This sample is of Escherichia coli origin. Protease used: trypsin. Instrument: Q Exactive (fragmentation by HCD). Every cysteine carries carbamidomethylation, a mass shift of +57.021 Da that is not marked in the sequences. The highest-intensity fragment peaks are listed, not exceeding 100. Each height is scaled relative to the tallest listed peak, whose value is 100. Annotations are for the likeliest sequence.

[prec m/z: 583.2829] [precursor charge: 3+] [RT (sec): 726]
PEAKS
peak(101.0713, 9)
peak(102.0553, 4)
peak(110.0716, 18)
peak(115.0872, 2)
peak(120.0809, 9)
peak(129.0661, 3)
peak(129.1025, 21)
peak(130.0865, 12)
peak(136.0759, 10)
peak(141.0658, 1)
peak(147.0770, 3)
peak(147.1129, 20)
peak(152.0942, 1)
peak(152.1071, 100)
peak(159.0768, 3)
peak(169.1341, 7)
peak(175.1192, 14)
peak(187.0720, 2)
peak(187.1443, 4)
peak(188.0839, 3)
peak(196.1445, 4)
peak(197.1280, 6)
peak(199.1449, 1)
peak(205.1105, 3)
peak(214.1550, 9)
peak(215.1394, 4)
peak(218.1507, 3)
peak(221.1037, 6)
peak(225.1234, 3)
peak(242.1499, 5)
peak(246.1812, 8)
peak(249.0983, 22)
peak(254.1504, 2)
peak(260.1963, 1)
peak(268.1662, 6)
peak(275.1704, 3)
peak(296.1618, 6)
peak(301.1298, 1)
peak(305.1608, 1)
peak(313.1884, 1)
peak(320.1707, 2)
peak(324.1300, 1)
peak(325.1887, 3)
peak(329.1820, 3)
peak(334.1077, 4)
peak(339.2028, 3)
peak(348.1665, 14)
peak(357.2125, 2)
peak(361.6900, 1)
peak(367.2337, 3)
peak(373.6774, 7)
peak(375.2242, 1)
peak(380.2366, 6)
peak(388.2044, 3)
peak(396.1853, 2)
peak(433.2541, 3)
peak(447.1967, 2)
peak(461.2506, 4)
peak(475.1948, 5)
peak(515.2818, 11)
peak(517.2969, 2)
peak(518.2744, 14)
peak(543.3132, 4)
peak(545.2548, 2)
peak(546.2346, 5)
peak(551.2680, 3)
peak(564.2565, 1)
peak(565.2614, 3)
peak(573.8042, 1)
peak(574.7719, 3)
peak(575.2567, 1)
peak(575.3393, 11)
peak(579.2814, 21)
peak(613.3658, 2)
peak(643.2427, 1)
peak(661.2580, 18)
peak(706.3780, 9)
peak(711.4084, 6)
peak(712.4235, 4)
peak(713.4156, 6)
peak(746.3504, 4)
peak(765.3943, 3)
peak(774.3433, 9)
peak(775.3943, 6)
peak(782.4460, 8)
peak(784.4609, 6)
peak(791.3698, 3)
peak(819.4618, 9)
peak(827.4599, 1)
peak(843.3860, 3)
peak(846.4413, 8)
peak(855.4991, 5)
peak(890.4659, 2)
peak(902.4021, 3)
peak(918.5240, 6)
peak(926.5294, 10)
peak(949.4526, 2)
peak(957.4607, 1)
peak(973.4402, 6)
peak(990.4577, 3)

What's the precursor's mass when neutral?
1746.827 Da; that is (m/z − 1.00728) times 3.

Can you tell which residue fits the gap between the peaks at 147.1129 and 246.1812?
The distance between the peaks is 99.0683, which fits the residue mass of valine (V), 99.0684.

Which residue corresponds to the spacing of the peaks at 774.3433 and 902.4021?
The peaks are 128.0588 apart, matching glutamine (Q) with residue mass 128.0586.

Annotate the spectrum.
  147.1129 y_1 +K
  246.1812 y_2 +V
  375.2242 y_3 +E
  579.2814 y_5 +GM(ox)
  388.2044 y_6²⁺ +K(cr)
  846.4413 y_7 +A
  475.1948 b_4
  546.2346 b_5 +A
  661.2580 b_6 +D
  774.3433 b_7 +L
  902.4021 b_8 +Q
  973.4402 b_9 +A
  129.1025 y_1-H2O
  130.0865 y_1-NH3
  357.2125 y_3-H2O
  515.2818 y_5-CH4SO
  711.4084 y_6-CH4SO
  782.4460 y_7-CH4SO
  643.2427 b_6-H2O
  147.0770 a_2
  447.1967 a_4
  746.3504 a_7
  313.1884 int. LQA
  324.1300 int. HAD
  325.1887 int. AK(cr)G
  334.1077 int. GM(ox)E
  101.0713 immonium Q
  102.0553 immonium E
  110.0716 immonium H
  136.0759 immonium Y

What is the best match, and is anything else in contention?
1. SSYHADLQAK(cr)GM(ox)EVK, confident, 99%

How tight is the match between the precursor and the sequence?
Compared with the calculated m/z (583.2822), the error amounts to +1.2 ppm.

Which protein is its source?
Lipoyl synthase (lipA, P60718), residues 307 to 321.

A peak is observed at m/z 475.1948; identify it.
The signal at m/z 475.1948 is annotated b_4: the first 4 residues (SSYH), charge 1+.